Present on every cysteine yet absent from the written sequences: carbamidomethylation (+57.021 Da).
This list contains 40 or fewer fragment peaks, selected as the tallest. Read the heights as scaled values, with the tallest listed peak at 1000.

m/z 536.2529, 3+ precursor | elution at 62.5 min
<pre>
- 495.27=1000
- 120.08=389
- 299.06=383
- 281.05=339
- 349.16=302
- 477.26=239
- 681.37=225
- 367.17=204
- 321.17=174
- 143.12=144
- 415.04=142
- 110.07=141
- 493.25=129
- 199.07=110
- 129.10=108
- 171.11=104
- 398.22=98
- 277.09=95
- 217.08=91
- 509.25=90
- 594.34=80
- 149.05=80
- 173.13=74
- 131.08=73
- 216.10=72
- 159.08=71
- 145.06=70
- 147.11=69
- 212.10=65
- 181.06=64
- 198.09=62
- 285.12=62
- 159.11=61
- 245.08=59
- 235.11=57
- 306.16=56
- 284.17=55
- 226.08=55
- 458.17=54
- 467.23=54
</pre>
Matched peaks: 147.11 = y1 +K, 284.17 = y2 +H, 398.22 = y4 +GG, 495.27 = y5 +P, 594.34 = y6 +V, 681.37 = y7 +S, 277.09 = b2 +M[Oxidation]E, 129.10 = y1-H2O, 198.09 = int. SAG-H2O, 212.10 = int. PGG, 216.10 = int. SAG, 349.16 = int. PGGH, 110.07 = imm. H, 120.08 = imm. F
Peptide: M[Oxidation]ESISAGSFSVPGGHK [0.90]
Error: -5.5 ppm | Share of listed intensity explained: 48% | Bond coverage: 7 of 15 | Source protein: Guanylate-binding protein 6 (GBP6, Q6ZN66) | Residues: 418-433 | Species: Homo sapiens

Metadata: Species: Homo sapiens. The experiment used HCD for fragmentation.